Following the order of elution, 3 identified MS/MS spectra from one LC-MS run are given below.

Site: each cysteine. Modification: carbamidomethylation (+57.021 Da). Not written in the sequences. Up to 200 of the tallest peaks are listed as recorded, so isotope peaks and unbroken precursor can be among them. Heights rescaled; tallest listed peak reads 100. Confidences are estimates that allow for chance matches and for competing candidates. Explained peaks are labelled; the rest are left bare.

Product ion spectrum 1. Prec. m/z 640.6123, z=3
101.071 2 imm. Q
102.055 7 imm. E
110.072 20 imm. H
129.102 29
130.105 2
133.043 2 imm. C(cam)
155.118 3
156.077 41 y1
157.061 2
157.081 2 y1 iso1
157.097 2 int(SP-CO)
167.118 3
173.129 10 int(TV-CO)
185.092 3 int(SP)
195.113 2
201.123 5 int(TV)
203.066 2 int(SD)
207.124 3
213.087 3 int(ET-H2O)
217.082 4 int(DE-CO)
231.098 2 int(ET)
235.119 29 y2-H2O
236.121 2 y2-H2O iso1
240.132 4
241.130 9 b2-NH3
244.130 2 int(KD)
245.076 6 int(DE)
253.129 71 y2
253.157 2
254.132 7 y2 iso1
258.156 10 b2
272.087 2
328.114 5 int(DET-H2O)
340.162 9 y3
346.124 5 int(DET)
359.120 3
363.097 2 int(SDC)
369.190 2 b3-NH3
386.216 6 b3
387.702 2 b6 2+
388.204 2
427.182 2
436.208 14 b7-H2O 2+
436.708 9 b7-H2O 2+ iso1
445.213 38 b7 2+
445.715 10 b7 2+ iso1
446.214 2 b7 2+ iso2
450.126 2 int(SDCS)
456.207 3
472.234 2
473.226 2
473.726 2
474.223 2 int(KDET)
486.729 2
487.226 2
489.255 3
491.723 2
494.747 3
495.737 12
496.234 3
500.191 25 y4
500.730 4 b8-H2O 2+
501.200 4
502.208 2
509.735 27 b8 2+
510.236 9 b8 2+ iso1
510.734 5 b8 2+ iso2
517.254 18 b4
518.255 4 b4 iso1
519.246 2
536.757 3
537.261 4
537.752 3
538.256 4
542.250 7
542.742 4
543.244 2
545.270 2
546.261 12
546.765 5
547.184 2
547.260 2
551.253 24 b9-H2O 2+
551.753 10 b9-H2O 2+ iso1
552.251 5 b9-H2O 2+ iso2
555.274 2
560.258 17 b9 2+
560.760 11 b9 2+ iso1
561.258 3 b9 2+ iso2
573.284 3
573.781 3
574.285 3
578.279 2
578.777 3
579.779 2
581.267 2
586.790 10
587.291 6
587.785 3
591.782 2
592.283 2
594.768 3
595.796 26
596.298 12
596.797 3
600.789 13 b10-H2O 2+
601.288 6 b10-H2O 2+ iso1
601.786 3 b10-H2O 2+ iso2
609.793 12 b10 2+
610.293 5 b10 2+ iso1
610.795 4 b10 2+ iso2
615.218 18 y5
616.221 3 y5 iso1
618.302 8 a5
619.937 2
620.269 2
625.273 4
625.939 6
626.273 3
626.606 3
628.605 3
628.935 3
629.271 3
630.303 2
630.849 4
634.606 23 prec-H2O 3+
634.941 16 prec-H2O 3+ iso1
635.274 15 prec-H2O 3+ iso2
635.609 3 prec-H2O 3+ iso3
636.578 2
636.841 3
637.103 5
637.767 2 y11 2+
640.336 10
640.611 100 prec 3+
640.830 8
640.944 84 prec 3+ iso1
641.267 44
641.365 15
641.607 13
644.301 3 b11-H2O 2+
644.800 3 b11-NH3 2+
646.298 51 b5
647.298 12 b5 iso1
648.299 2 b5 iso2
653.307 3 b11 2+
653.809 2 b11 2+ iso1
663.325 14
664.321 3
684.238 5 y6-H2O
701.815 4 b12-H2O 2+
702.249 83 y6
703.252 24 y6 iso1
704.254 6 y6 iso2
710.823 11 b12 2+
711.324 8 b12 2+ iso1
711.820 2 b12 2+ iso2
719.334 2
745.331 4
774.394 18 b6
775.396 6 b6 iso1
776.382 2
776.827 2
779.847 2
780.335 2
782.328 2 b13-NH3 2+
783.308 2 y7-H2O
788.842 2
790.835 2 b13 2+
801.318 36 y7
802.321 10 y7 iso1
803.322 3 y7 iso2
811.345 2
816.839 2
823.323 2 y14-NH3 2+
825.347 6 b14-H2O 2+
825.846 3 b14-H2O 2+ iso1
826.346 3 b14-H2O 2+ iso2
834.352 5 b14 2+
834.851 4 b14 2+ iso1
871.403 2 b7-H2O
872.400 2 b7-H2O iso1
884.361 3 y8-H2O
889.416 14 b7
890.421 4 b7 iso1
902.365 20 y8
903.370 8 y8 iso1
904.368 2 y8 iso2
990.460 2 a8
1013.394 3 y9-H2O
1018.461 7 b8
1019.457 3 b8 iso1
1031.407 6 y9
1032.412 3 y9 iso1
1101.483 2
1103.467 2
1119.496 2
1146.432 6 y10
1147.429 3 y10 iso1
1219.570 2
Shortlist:
* TRQMEKDETVSDCSPH - near certain
Mods: only the fixed ones; Elemental formula: C75H122N24O31S2; Mass error: +0.1 ppm; Stretches of unproven order: T1-R2

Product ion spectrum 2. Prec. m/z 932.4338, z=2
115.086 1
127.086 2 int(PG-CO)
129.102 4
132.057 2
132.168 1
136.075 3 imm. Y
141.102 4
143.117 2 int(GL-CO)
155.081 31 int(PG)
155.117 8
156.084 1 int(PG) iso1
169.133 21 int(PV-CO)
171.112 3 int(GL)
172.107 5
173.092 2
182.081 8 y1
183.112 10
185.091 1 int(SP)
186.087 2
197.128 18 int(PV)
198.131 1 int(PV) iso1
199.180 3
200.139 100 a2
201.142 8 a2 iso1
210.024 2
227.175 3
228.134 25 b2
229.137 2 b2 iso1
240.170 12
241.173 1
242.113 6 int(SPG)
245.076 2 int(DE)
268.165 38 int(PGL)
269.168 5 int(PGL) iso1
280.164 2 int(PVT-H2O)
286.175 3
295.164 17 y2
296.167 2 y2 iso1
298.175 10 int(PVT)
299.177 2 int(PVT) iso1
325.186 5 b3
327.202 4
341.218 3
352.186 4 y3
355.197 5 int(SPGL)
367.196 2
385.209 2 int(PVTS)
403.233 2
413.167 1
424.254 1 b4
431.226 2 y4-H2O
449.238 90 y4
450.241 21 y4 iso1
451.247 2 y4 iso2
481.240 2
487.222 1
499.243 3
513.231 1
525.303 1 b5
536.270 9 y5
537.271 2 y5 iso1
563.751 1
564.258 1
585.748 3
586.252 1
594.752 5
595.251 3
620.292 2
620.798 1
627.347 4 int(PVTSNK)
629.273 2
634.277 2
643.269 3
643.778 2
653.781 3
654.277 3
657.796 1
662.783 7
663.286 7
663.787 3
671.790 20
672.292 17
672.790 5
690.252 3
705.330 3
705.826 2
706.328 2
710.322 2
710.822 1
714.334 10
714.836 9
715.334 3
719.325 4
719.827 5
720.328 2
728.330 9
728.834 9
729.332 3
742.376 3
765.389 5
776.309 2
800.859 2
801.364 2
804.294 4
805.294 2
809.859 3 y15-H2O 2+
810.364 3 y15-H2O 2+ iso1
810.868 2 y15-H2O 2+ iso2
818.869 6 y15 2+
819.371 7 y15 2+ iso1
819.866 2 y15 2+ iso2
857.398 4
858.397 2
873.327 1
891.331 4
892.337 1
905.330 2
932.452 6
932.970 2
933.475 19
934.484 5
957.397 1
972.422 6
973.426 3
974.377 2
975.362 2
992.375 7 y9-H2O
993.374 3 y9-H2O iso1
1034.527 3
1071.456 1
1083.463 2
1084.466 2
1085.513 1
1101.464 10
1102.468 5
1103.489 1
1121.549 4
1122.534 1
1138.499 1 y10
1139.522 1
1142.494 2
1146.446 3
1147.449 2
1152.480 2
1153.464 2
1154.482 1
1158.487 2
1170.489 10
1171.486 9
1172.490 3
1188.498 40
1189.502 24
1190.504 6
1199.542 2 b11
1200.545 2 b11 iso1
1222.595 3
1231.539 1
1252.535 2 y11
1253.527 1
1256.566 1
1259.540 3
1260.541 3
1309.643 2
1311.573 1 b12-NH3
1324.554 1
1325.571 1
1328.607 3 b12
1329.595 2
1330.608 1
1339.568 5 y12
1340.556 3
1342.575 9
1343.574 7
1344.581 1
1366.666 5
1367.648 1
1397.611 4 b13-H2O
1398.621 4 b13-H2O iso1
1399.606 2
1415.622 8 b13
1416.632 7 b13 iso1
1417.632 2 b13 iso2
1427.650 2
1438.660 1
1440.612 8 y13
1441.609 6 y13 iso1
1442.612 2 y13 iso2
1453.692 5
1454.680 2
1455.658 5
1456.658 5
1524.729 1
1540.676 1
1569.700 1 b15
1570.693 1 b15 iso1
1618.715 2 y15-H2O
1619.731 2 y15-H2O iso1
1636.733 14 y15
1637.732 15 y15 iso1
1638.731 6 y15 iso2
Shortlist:
* NIPVTSNKDDDESPGLY - near certain
Mods: none; Elemental formula: C79H122N20O32; Mass error: -0.2 ppm; Stretches of unproven order: N1-I2, K8-D11

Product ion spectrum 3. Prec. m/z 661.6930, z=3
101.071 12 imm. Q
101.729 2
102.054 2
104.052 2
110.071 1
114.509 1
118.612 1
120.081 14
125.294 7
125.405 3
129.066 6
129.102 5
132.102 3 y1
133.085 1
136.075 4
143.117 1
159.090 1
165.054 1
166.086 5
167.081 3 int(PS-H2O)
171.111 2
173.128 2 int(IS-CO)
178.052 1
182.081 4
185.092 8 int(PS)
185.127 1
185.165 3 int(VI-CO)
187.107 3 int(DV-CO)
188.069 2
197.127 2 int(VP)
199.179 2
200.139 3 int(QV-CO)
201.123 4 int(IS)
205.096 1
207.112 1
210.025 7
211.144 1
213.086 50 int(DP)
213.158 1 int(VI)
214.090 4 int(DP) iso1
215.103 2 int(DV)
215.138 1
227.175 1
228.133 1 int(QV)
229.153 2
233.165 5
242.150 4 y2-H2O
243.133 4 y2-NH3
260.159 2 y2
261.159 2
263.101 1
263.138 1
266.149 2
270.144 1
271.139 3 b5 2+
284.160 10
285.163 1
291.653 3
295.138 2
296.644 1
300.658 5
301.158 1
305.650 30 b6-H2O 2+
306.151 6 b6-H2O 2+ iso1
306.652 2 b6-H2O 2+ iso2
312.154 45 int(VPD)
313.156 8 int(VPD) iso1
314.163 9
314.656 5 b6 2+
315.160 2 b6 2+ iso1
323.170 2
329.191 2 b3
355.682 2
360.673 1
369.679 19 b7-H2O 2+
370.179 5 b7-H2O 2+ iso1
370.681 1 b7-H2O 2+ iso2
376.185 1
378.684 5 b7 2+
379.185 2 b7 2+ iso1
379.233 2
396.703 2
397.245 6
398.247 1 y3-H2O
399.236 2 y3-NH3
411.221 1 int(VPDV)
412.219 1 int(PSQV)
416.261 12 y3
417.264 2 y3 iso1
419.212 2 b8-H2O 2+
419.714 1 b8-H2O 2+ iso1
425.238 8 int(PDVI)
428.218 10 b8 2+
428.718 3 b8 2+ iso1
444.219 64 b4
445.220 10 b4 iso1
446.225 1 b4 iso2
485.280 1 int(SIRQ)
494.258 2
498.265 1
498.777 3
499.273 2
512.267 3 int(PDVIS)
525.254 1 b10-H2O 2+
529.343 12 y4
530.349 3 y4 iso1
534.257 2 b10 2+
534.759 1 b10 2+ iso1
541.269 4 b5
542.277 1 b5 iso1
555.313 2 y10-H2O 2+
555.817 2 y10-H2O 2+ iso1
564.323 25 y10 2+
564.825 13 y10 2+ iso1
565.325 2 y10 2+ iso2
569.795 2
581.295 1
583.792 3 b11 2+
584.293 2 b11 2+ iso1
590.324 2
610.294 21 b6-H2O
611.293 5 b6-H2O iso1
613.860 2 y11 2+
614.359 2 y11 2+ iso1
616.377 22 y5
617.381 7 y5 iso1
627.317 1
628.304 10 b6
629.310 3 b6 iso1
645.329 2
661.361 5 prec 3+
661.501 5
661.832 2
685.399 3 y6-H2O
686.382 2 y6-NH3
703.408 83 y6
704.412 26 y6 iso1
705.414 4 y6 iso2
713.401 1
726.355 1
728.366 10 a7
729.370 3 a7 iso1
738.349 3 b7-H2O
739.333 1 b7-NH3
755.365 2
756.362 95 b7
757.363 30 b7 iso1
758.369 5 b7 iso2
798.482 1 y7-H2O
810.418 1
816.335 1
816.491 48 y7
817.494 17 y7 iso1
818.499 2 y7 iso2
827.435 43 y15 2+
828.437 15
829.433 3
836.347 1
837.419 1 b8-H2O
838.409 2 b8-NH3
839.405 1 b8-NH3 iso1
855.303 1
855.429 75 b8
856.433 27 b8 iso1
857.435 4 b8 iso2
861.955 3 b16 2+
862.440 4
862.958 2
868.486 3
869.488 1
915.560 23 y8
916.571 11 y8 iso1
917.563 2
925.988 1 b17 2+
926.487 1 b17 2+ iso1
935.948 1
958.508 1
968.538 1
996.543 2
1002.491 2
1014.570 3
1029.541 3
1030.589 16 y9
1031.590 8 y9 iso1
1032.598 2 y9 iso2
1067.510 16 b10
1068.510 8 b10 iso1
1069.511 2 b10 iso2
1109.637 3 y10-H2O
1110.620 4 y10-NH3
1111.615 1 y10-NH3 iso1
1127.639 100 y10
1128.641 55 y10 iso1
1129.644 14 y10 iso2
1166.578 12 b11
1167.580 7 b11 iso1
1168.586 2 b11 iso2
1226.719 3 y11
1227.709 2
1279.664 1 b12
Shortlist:
* RATDPSQVPDVISSIRQL with an M+1 precursor - near certain
Mods: none; Elemental formula: C84H144N26O29; Stretches of unproven order: R1-T3

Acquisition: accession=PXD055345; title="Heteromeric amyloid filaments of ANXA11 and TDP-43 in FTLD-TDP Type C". The specimen is from Homo sapiens. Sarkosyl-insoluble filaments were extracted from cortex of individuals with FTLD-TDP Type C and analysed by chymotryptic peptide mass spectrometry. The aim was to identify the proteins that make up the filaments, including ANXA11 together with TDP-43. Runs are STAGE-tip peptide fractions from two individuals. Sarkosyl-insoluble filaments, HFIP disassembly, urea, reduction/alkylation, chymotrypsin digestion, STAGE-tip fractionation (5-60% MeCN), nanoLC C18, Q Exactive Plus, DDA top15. Experimental condition: material: prefrontal cortex, sarkosyl-insoluble filament extract; clinical group: FTLD-TDP type C; extract: sarkosyl-insoluble, chymotrypsin digest; fraction: 1. Proteins were subjected to digestion with chymotrypsin. The peptide ions were fragmented by HCD; the mass spectrometer was Q Exactive Plus.